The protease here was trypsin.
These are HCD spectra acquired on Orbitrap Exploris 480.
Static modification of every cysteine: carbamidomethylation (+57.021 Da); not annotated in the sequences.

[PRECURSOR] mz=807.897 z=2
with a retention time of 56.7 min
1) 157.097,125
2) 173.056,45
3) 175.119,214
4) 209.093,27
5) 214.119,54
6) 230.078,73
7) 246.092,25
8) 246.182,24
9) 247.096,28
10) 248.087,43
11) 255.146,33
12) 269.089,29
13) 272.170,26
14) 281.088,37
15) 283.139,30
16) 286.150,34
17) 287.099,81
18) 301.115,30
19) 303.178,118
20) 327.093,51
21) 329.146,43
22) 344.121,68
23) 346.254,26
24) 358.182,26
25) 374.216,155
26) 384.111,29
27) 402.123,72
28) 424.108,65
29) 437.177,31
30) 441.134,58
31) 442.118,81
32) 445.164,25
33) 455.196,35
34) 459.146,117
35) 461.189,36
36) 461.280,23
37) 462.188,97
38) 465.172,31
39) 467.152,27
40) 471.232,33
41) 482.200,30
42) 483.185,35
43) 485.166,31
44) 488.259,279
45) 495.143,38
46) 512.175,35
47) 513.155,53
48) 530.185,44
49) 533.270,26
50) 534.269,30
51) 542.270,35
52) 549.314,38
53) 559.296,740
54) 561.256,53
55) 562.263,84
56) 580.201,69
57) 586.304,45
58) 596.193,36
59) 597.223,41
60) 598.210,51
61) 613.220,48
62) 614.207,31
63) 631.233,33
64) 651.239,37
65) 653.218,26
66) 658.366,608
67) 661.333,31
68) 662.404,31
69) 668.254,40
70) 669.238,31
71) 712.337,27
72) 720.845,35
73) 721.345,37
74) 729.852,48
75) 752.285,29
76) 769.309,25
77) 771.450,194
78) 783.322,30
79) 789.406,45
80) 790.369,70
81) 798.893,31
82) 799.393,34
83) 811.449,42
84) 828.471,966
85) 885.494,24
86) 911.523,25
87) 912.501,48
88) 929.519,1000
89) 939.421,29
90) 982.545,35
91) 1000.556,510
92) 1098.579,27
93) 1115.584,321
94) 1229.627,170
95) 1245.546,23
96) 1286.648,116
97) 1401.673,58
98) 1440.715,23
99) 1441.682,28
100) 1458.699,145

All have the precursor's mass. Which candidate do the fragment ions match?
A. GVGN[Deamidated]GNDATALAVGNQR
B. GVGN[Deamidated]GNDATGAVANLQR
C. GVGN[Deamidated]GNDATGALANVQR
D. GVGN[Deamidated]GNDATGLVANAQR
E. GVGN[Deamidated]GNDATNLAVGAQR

It is D, GVGN[Deamidated]GNDATGLVANAQR. Matching the b and y ions to the spectrum gives 14 for A, 15 for B, 15 for C, 19 for D and 15 for E.

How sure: confident, 99%
Assignments: 175.119 -> y1 | 303.178 -> y2 | 374.216 -> y3 | 488.259 -> y4 | 559.296 -> y5 | 658.366 -> y6 | 771.450 -> y7 | 828.471 -> y8 | 929.519 -> y9 | 1000.556 -> y10 | 1115.584 -> y11 | 1229.627 -> y12 | 1286.648 -> y13 | 1401.673 -> y14 | 1458.699 -> y15 | 729.852 -> y15^2 | 157.097 -> b2 | 214.119 -> b3 | 329.146 -> b4 | 286.150 -> y2-17 | 471.232 -> y4-17 | 542.270 -> y5-17 | 811.449 -> y8-17 | 982.545 -> y10-18 | 1441.682 -> y15-17 | 720.845 -> y15-18^2 | 721.345 -> y15-17^2 | 482.200 -> b6-18 | 483.185 -> b6-17 | 597.223 -> b7-18 | 598.210 -> b7-17 | 769.309 -> b9-18 | 939.421 -> b11-18 | 798.893 -> parent-18^2 | 173.056 -> int(GN[Deamidated]) | 230.078 -> int(ND) | 287.099 -> int(N[Deamidated]GN) | 301.115 -> int(NDA) | 344.121 -> int(GN[Deamidated]GN) | 799.393 -> parent-18^2 13C